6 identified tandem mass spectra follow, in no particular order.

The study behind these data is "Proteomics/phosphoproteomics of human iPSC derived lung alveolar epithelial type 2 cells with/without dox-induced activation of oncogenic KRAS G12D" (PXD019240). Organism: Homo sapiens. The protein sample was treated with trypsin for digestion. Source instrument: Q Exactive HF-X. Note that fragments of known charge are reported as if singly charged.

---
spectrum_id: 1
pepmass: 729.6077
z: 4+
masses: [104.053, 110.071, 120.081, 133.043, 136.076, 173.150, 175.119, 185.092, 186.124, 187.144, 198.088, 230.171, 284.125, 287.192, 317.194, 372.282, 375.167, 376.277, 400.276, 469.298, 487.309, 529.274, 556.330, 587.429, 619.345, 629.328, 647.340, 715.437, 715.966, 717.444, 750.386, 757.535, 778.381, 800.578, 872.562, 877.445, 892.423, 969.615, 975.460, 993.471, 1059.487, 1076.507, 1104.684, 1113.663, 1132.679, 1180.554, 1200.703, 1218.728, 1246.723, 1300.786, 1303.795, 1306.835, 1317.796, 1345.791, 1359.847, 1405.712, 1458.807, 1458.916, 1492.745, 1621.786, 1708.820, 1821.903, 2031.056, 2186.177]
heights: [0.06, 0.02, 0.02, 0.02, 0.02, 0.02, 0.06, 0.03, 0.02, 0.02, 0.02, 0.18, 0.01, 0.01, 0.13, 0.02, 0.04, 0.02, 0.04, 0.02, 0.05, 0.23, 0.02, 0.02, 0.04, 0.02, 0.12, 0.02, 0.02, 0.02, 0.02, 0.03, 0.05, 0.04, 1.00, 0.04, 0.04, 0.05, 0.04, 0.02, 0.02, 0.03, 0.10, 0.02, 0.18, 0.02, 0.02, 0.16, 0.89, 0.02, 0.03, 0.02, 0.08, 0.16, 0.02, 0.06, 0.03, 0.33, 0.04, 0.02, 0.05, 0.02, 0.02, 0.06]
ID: [+229.1629]-GISC[+57.0215]MNTTLSESPFK[+229.1629]C[+57.0215]DPDAAR (confidence 99%)
Share of listed intensity explained: 29%; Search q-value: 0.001; From protein: Inorganic pyrophosphatase (PPA1, Q15181); Residues: 239-260; Order not fixed by the main ion series: P13-D17, P18-D19
Peak assignments:
| m/z | ion |
|---|---|
| 175.119 | y1 |
| 317.194 | y3 |
| 529.274 | y5 |
| 1405.712 | y10 |
| 1492.745 | y11 |
| 1621.786 | y12 |
| 1708.820 | y13 |
| 1821.903 | y14 |
| 287.192 | b1 |
| 400.276 | b2 |
| 487.309 | b3 |
| 647.340 | b4 |
| 778.381 | b5 |
| 892.423 | b6 |
| 993.471 | b7 |
| 469.298 | b3-H2O |
| 629.328 | b4-H2O |
| 975.460 | b7-H2O |
| 1076.507 | b8-H2O |
| 372.282 | a2 |
| 619.345 | a4 |
| 750.386 | a5 |
| 284.125 | internal PDA |
| 877.445 | internal PFK[+229.1629]C[+57.0215]D |
| 104.053 | imm. M |
| 120.081 | imm. F |
| 133.043 | imm. C(cam) |
| 230.171 | whole tag |

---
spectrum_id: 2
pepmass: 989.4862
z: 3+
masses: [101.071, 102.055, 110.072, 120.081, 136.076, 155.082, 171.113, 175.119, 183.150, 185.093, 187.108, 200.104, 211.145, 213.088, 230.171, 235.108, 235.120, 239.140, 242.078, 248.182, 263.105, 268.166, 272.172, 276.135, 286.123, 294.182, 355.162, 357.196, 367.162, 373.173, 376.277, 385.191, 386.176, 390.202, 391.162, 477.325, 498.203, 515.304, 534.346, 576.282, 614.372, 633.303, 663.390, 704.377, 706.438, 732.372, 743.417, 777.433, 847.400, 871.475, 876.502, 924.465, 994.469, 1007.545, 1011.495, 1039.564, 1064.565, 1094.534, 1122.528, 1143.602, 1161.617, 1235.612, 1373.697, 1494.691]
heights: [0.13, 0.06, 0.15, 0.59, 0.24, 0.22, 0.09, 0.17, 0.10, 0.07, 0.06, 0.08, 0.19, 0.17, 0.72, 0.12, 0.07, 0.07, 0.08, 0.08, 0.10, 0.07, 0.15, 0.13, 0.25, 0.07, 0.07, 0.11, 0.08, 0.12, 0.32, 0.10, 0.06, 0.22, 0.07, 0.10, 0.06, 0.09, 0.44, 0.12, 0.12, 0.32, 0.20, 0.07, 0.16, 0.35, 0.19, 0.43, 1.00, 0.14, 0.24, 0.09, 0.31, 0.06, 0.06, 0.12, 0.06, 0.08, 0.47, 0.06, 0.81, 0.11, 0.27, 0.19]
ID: [+229.1629]-C[+57.0215]WGVDFQLGSDVPDPGMVNEGTK[+229.1629] (confidence 99%)
Share of listed intensity explained: 77%; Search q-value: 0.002; From protein: Disintegrin and metalloproteinase domain-containing protein 9 (ADAM9, Q13443); Residues: 600-622; Order not fixed by the main ion series: G9-D11, P13-D14
Peak assignments:
| m/z | ion |
|---|---|
| 376.277 | y1 |
| 477.325 | y2 |
| 534.346 | y3 |
| 663.390 | y4 |
| 777.433 | y5 |
| 876.502 | y6 |
| 1007.545 | y7 |
| 1064.565 | y8 |
| 1161.617 | y9 |
| 1373.697 | y11 |
| 390.202 | b1 |
| 576.282 | b2 |
| 633.303 | b3 |
| 732.372 | b4 |
| 847.400 | b5 |
| 994.469 | b6 |
| 1122.528 | b7 |
| 1235.612 | b8 |
| 1494.691 | b11 |
| 1143.602 | y9-H2O |
| 704.377 | a4 |
| 1094.534 | a7 |
| 155.082 | internal PG |
| 171.113 | internal LG |
| 185.093 | internal PD-CO |
| 213.088 | internal PD |
| 235.108 | internal DF-CO |
| 263.105 | internal DF |
| 276.135 | internal FQ |
| 286.123 | internal PGM |
| 367.162 | internal PDPG |
| 373.173 | internal LGSD |
| 385.191 | internal PGMV |
| 391.162 | internal DFQ |
| 498.203 | internal PDPGM |
| 101.071 | imm. Q |
| 102.055 | imm. E |
| 120.081 | imm. F |
| 230.171 | whole tag |

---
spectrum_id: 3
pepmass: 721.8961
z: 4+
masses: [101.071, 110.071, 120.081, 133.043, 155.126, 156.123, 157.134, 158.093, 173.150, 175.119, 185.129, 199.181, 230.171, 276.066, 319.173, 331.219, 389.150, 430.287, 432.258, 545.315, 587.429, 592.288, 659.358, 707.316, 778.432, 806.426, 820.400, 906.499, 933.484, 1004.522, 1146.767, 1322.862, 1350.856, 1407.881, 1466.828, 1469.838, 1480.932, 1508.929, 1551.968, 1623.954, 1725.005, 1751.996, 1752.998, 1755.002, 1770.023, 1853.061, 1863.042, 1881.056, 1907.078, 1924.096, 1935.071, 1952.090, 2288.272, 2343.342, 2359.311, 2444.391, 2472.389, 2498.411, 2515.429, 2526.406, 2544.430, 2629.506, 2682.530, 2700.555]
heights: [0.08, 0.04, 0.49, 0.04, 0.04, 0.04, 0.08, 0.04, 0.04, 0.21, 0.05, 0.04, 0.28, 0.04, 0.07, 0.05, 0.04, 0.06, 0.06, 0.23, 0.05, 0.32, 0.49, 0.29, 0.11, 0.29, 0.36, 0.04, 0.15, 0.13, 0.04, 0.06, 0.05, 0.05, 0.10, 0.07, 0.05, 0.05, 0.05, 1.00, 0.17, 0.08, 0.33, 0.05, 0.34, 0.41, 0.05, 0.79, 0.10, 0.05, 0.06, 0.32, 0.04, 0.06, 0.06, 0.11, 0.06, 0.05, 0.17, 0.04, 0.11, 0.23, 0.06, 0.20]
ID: [+229.1629]-K[+229.1629]AMK[+229.1629]GFGTDEQAIIDC[+57.0215]LGSR (confidence 99%)
Share of listed intensity explained: 65%; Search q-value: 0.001; From protein: Annexin A11 (ANXA11, P50995); Residues: 211-230; Order not fixed by the main ion series: A2-K4, G5-F6, G18-S19
Peak assignments:
| m/z | ion |
|---|---|
| 175.119 | y1 |
| 319.173 | y3 |
| 432.258 | y4 |
| 592.288 | y5 |
| 707.316 | y6 |
| 820.400 | y7 |
| 933.484 | y8 |
| 1004.522 | y9 |
| 587.429 | b1 |
| 1146.767 | b4 |
| 1350.856 | b6 |
| 1407.881 | b7 |
| 1508.929 | b8 |
| 1623.954 | b9 |
| 1752.998 | b10 |
| 1881.056 | b11 |
| 1952.090 | b12 |
| 158.093 | y1-NH3 |
| 1863.042 | b11-H2O |
| 1935.071 | b12-NH3 |
| 1322.862 | a6 |
| 1480.932 | a8 |
| 1725.005 | a10 |
| 1853.061 | a11 |
| 1924.096 | a12 |
| 157.134 | internal AI-CO |
| 185.129 | internal AI |
| 276.066 | internal DC[+57.0215] |
| 389.150 | internal IDC[+57.0215] |
| 101.071 | imm. Q |
| 120.081 | imm. F |
| 133.043 | imm. C(cam) |
| 230.171 | whole tag |

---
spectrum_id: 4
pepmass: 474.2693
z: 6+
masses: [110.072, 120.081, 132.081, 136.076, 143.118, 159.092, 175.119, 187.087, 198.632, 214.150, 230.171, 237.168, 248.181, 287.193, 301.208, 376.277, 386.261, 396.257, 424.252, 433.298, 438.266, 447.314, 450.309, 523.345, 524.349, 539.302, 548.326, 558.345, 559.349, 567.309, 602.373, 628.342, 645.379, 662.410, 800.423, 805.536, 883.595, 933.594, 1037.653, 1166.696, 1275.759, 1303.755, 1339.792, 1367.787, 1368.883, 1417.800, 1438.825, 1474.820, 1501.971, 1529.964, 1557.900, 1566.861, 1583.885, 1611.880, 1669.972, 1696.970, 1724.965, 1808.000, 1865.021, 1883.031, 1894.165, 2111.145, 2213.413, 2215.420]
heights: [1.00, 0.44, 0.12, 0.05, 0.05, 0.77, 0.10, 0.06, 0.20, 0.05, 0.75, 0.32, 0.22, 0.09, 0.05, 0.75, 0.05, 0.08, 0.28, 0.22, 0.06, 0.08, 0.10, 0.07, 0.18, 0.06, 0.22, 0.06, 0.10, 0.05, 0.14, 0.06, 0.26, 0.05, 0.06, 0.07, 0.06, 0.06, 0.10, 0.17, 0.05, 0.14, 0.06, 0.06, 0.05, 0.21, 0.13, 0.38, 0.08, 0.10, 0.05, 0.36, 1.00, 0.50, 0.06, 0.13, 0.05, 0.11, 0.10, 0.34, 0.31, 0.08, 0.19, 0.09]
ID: [+229.1629]-AHELK[+229.1629]EHNGHITGIDWAPK[+229.1629] (confidence 99%)
Share of listed intensity explained: 58%; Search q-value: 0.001; From protein: Actin-related protein 2/3 complex subunit 1A (ARPC1A, Q92747); Residues: 45-63; Order not fixed by the main ion series: L4-K5, T12-G13, I14-D15, W16-A17
Peak assignments:
| m/z | ion |
|---|---|
| 376.277 | y1 |
| 237.168 | y2++ |
| 301.208 | b1 |
| 438.266 | b2 |
| 567.309 | b3 |
| 1037.653 | b5 |
| 1166.696 | b6 |
| 1303.755 | b7 |
| 1417.800 | b8 |
| 1474.820 | b9 |
| 1611.880 | b10 |
| 1724.965 | b11 |
| 1883.031 | b13 |
| 2111.145 | b15 |
| 1808.000 | b12-H2O |
| 1865.021 | b13-H2O |
| 1275.759 | a7 |
| 1583.885 | a10 |
| 1696.970 | a11 |
| 110.072 | imm. H |
| 159.092 | imm. W |
| 230.171 | whole tag |

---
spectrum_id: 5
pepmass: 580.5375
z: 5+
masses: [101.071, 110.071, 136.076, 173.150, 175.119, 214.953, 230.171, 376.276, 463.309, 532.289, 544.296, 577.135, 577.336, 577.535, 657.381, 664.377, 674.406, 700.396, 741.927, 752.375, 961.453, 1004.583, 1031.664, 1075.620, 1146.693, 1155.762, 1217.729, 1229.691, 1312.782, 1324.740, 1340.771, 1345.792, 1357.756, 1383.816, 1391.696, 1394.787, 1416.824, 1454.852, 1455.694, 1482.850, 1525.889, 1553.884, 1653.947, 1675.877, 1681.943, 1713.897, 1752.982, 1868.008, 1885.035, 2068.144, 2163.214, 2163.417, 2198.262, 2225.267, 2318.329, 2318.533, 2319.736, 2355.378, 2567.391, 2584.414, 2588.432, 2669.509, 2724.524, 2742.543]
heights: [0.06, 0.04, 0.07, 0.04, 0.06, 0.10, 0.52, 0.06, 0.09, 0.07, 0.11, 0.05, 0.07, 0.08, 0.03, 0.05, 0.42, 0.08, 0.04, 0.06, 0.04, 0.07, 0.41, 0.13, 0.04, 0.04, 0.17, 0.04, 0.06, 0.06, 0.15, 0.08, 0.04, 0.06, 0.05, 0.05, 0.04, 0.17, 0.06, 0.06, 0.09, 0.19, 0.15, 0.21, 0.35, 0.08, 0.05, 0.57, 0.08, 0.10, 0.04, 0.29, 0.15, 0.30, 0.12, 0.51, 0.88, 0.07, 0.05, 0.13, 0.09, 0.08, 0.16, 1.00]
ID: [+229.1629]-AGADRPK[+229.1629]GEAAAQADK[+229.1629]PNSK[+229.1629] (confidence 99%)
Share of listed intensity explained: 48%; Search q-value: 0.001; From protein: Inhibitor of growth protein 1 (ING1, Q9UK53); Residues: 272-291; Order not fixed by the main ion series: A1-D4, P6-E9, P17-N18
Peak assignments:
| m/z | ion |
|---|---|
| 376.276 | y1 |
| 463.309 | y2 |
| 674.406 | y4 |
| 1031.664 | y5 |
| 1146.693 | y6 |
| 1217.729 | y7 |
| 1345.792 | y8 |
| 1416.824 | y9 |
| 2355.378 | y16 |
| 544.296 | b4 |
| 700.396 | b5 |
| 1340.771 | b9 |
| 1482.850 | b11 |
| 741.927 | b11++ |
| 1553.884 | b12 |
| 1681.943 | b13 |
| 1752.982 | b14 |
| 1868.008 | b15 |
| 2225.267 | b16 |
| 657.381 | y4-NH3 |
| 1394.787 | b10-NH3 |
| 1312.782 | a9 |
| 1454.852 | a11 |
| 1525.889 | a12 |
| 1653.947 | a13 |
| 577.135 | prec-NH3^5 |
| 101.071 | imm. Q |
| 230.171 | whole tag |
| 577.336 | prec-NH3^5 13C |
| 577.535 | prec-NH3^5 13C2 |

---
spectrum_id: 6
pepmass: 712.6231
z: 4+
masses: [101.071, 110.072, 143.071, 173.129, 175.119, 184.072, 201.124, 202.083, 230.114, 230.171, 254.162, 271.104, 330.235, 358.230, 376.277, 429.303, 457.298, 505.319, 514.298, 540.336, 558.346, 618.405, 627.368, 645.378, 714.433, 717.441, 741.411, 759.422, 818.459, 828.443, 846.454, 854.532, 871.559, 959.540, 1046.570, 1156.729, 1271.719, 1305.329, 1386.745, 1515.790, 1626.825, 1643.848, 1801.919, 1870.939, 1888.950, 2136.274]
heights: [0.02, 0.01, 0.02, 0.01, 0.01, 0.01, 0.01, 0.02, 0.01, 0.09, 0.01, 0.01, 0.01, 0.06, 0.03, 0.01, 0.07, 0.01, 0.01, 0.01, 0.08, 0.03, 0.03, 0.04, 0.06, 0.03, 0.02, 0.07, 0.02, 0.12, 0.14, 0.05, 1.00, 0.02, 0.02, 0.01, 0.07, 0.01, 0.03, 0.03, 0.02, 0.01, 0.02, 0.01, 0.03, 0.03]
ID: [+229.1629]-QVTSNSLSGTQEDGLDDPRLEK[+229.1629] (confidence 99%)
Share of listed intensity explained: 92%; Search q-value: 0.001; From protein: Alpha-2-macroglobulin receptor-associated protein (LRPAP1, P30533); Residues: 132-153; Order not fixed by the main ion series: G9-T10, G14-D17, P18-R19
Peak assignments:
| m/z | ion |
|---|---|
| 376.277 | y1 |
| 505.319 | y2 |
| 618.405 | y3 |
| 871.559 | y5 |
| 1271.719 | y9 |
| 1386.745 | y10 |
| 1515.790 | y11 |
| 1643.848 | y12 |
| 1801.919 | y14 |
| 1888.950 | y15 |
| 358.230 | b1 |
| 457.298 | b2 |
| 558.346 | b3 |
| 645.378 | b4 |
| 759.422 | b5 |
| 846.454 | b6 |
| 959.540 | b7 |
| 1046.570 | b8 |
| 854.532 | y5-NH3 |
| 1626.825 | y12-NH3 |
| 1870.939 | y15-H2O |
| 540.336 | b3-H2O |
| 627.368 | b4-H2O |
| 741.411 | b5-H2O |
| 828.443 | b6-H2O |
| 330.235 | a1 |
| 429.303 | a2 |
| 818.459 | a6 |
| 173.129 | internal VT-CO |
| 184.072 | internal SN-H2O |
| 201.124 | internal VT |
| 202.083 | internal SN |
| 230.114 | internal TQ |
| 254.162 | internal PR |
| 101.071 | imm. Q |
| 230.171 | whole tag |